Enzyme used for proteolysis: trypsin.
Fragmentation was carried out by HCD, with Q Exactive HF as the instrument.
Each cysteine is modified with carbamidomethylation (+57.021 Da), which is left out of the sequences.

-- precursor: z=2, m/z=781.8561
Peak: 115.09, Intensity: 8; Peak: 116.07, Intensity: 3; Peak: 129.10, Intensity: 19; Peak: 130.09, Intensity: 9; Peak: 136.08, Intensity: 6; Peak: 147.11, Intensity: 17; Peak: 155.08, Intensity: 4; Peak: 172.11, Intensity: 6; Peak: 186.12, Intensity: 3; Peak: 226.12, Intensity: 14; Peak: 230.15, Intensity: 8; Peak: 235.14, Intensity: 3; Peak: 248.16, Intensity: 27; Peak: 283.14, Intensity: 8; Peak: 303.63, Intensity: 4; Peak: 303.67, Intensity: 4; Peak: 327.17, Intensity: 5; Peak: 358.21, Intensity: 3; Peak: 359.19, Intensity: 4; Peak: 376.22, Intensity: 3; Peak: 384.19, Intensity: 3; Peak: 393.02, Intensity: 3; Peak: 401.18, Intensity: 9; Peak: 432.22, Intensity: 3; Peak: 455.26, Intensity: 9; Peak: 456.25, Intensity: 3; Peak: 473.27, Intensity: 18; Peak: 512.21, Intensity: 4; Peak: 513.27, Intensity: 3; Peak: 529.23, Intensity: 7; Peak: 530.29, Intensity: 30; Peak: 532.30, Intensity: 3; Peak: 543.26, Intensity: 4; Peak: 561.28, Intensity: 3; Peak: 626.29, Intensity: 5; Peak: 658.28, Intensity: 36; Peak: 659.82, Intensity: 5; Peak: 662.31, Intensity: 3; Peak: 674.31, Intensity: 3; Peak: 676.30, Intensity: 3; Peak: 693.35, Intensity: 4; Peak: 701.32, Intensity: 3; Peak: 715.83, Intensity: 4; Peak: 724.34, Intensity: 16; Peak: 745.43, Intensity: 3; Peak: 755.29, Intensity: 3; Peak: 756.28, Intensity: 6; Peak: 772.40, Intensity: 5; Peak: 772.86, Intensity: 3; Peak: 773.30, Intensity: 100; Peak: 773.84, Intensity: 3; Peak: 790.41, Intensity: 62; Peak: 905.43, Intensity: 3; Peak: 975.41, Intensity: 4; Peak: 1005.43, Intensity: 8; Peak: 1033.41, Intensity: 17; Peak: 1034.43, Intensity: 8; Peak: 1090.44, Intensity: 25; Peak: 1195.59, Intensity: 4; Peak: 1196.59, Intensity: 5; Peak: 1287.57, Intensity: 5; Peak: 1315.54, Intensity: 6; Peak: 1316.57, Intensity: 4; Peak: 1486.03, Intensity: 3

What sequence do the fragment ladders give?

The precursor has m/z 781.8561 and charge 2+, which gives a neutral mass of 1561.698 Da.

y ladder (C-terminus first), start = water + proton (19.018):
y1 147.11: +128.09 = K
y2 248.16: +101.05 = T
y3 376.22: +128.06 = Q
y4 473.27: +97.05 = P
y5 530.29: +57.02 = G
y6 693.35: +163.06 = Y
y7 790.41: +97.06 = P
y8 905.43: +115.02 = D
Step from the final y ion to the whole peptide (MH+): 657.27 = a gap (residues unknown)

Start at 1.007 (a proton) and follow the b series from the N-terminus:
b 401.18: +400.17 = a gap (residues unknown)
b 529.23: +128.05 = Q
b 658.28: +129.05 = E
b 773.30: +115.02 = D
b 1033.41: +260.11 = a gap, perhaps L/I + M(+15.99), or P + Y
b 1090.44: +57.03 = G
b 1315.54: +225.10 = a gap, perhaps P + Q
From the final b ion to the full peptide (MH+, water subtracted): 229.15 = a gap, perhaps K + T

Result: [400.17 Da]QEDPYGPQTK, incomplete where a mass is shown.

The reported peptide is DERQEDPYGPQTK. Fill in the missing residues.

DER accounts for the 400.17 gap (calc. 400.171).
The whole peptide comes to 1561.701 Da, against 1561.698 measured.

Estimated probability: 0.99
Assigned peaks:
ion	m/z
y1-H2O	129.10
y1-NH3	130.09
immonium Y	136.08
y1	147.11
internal GP	155.08
internal PQ	226.12
y2-H2O	230.15
y2	248.16
internal GPQ	283.14
internal PQT	327.17
y3-H2O	358.21
y3-NH3	359.19
y3	376.22
b3	401.18
y4-H2O	455.26
y4-NH3	456.25
y4	473.27
b4-NH3	512.21
y5-NH3	513.27
b4	529.23
y5	530.29
internal PYGPQ	543.26
b5	658.28
y11++	659.82
y6	693.35
y12-NH3++	715.83
y12++	724.34
b6-H2O	755.29
b6-NH3	756.28
y7-H2O	772.40
precursor-H2O++	772.86
b6	773.30
y7	790.41
y8	905.43
a8	1005.43
b8	1033.41
b9	1090.44
b11	1315.54